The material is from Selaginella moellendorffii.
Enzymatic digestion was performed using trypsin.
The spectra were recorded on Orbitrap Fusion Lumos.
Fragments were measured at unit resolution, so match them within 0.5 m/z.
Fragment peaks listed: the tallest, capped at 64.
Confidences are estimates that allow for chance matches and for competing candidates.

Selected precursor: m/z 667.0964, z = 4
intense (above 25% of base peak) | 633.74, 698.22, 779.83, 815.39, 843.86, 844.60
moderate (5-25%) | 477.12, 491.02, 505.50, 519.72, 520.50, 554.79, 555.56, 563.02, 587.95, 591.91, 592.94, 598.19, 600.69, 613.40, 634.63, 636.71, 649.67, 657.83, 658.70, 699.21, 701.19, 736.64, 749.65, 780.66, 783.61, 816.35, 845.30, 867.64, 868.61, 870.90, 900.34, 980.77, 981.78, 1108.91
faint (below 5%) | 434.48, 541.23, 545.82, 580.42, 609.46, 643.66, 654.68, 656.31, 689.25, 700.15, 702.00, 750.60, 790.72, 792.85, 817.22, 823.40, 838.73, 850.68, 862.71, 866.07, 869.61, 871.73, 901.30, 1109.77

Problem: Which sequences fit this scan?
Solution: AFVHVPSEIGAYEAEEIGVEHLLR (confidence 0.99)

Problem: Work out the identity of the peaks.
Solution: y15 2+ 843.86, y13 2+ 779.83, y12 2+ 698.22, y11 2+ 633.74, y14 2+ 815.39, y16 3+ 600.69, b11 2+ 554.79, y21 3+ 783.61, b12 2+ 636.71, y16 2+ 900.34, b13 2+ 701.19, b9 2+ 491.02, y7 823.40

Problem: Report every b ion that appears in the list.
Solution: b9, b11, b12 and b13.